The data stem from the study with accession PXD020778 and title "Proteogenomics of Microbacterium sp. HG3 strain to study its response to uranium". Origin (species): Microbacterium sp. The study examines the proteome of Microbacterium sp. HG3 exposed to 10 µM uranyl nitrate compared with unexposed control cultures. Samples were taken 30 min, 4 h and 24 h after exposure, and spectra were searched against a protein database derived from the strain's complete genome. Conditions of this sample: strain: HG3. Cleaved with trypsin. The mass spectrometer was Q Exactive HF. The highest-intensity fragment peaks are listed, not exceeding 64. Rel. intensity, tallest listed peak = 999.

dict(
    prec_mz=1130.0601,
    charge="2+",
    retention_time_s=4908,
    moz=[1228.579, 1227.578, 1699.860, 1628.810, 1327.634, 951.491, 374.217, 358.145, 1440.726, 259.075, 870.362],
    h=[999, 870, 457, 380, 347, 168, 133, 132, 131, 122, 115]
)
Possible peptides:
* QM[+15.9949]VSVATSLVPFLEHDDAQR 60%
Precursor neutral mass: 2258.106 Da
Marked peaks:
374.217,y3
870.362,y7
1227.578,y10
259.075,b2-NH3
358.145,b3-NH3
1228.579,y10 13C